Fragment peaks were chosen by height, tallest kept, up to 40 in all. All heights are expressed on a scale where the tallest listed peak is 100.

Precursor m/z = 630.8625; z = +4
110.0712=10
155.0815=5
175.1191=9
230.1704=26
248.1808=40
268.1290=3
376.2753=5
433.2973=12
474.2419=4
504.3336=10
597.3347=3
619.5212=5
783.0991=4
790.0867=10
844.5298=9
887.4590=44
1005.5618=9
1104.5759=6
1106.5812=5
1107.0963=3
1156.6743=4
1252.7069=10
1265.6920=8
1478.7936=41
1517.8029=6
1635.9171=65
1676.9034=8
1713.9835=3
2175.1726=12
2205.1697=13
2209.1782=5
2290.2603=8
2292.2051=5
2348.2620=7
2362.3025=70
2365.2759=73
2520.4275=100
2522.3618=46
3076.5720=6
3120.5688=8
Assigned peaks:
  2520.4275 prec
  230.1704 tag ion
  844.5298 b3
  1676.9034 y11
  1265.6920 y7
  376.2753 y1
  1156.6743 b6
Candidate: [TMT6plex]-EQK[TMT6plex]PNTVGC[Carbamidomethyl]GK[TMT6plex]EEK[TMT6plex]
Certainty: 90%
PTMs: a TMT 6/10/11-plex tag on the N-terminus, a TMT 6/10/11-plex tag on K3, carbamidomethylation on C9, a TMT 6/10/11-plex tag on K11 and a TMT 6/10/11-plex tag on K14
Calculated mass: 2519.4189 Da
Intensity explained: 22%
Protein match: La-related protein 4B (LARP4B, Q92615)
Location: 671-684
Taxon: Homo sapiens
Residues whose order the peaks leave open: E1-K3, P4-T6, G8-E13

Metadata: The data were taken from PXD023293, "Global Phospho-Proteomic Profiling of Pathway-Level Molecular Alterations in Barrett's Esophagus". Sample species: Homo sapiens. The sample: material: esophageal biopsy; multiplexed: Barrett's esophagus, paired adjacent normal and non-Barrett's control biopsies. Cleaved with trypsin. Source instrument: Q Exactive HF-X. The software merged each recognised isotope cluster into one peak at charge 1.